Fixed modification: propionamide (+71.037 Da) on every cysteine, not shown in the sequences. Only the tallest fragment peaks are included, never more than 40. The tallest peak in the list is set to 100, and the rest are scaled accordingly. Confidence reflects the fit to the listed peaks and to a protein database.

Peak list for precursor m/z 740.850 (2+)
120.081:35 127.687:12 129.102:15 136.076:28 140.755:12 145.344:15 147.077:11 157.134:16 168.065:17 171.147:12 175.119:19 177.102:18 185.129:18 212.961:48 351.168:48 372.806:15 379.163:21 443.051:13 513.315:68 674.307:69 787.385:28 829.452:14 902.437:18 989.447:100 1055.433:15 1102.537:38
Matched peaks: y1 at 175.119 | y6 at 674.307 | y7 at 787.385 | y8 at 902.437 | y9 at 989.447 | y10 at 1102.537 | b4 at 379.163 | a2 at 147.077 | a4 at 351.168 | imm F at 120.081
Match: SSGFISDLPSEEGR (confidence 0.90)
Formula: C62H97N17O25 | Bond coverage: 6 of 13 | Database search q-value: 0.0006 | Source protein: Capping protein regulator and myosin 1 linker 1 (CARMIL1, A0AAA9SUW9) | Location: 967-980 | Organism: Bos taurus | Neutral mass: 1479.685 Da

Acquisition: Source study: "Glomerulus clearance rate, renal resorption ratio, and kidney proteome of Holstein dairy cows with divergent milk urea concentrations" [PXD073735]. The sample was obtained from Bos taurus. Sample conditions: strain: German Holstein; material: kidney cortex and medulla; medium: total mixed ration, 15% crude protein. The proteins were cleaved with trypsin. The instrument in this experiment was Q Exactive HF.